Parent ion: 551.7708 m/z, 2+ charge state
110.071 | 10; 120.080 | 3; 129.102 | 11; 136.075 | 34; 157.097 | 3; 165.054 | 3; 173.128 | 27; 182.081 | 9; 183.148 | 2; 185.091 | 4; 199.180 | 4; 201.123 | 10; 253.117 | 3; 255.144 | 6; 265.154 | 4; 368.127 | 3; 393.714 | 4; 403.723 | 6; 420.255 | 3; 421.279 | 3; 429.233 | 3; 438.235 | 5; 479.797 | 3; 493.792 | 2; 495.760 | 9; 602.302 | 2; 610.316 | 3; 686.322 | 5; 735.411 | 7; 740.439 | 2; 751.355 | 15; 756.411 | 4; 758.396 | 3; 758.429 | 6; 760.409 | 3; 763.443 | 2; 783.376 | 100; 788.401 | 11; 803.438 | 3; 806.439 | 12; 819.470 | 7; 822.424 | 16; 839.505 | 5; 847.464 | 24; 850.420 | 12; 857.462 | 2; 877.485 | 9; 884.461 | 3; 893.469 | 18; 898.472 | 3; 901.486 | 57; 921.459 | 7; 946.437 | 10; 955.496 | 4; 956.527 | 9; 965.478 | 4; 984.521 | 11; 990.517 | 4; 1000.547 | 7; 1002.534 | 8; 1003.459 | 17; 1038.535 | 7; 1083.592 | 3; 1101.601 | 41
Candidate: M[+15.9949]GYIRNVAY (high, 90%)
Theoretical neutral mass: 1101.5277 Da
Share of listed intensity explained: 18%
Bonds covered: 6 of 8
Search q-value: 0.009
Protein match: Focadhesin (FOCAD, Q5VW36)
Position in protein: 1648-1656
Order not fixed by the main ion series: I4-N6
Peaks accounted for: Y immonium = 136.075 | a7 = 822.424 | b6 = 751.355 | b7 = 850.420 | y1 = 182.081 | b8 = 921.459 | y6 = 735.411 | y8 = 955.496 | y2 = 253.117 | y7 = 898.472 | b3 = 368.127 | b8-CH4SO = 857.462
Another precursor seems to contribute: LPSPVTAQKY, charge 2, m/z 552.31; its peaks: y3 = 438.235 | y5 = 610.316 | y7 = 806.439 | y8 = 893.469 | y9 = 990.517

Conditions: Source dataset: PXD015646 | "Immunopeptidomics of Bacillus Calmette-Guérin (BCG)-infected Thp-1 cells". Conditions of this sample: organism: Homo sapiens infected with Mycobacterium bovis BCG; strain: THP-1; material: macrophage-like cells (PMA-differentiated); treatment: infection with BCG-GFP; extract: HLA class I-bound peptides (W6/32 immunoprecipitation); fraction: pooled odd HPLC fractions. The peptides went into the measurement without being digested by a protease. Which instrument? Orbitrap Fusion Lumos.